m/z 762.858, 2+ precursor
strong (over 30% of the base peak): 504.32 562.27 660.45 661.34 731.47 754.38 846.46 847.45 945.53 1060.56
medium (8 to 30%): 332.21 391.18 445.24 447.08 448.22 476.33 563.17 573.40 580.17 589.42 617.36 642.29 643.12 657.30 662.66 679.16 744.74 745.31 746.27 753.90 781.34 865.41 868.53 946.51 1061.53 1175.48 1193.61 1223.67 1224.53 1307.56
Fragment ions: 332.21 -> y3; 445.24 -> y4; 447.08 -> b4-18; 562.27 -> b5-18; 563.17 -> b5-18 isotope; 573.40 -> y5; 580.17 -> b5; 642.29 -> y6-18; 660.45 -> y6; 661.34 -> b6-18; 731.47 -> y7; 753.90 -> prec-18^2+; 846.46 -> y8; 847.45 -> y8 isotope; 865.41 -> b8; 945.53 -> y9; 946.51 -> y9 isotope; 1060.56 -> y10; 1061.53 -> y10 isotope; 1175.48 -> b11-18; 1193.61 -> b11; 1223.67 -> y11; 1224.53 -> y11 isotope; 1307.56 -> b12
Matches:
- EATYDVDASQLNAK [0.99]
Elemental formula: C64H101N17O26
Matched intensity: 72%
Bonds covered: 10 of 13
Protein match: FACT complex subunit (AB1Y20_007226, A0AB34IUC8)
Location: 271-284
Organism: Prymnesium parvum
Measured neutral mass: 1523.701 Da
Residues whose order the peaks leave open: E1-T3, A13-K14

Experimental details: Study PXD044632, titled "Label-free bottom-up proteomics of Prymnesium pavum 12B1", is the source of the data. The sample comes from Prymnesium parvum. Sample details: strain: 12B1; material: lyophilized cell pellet; extract: tryptic peptides (urea/SDS lysate). Protein digestion was performed with trypsin. MS instrument: Orbitrap Fusion | fragmentation: CID. Low-resolution MS/MS; allow 0.5 m/z on fragment masses.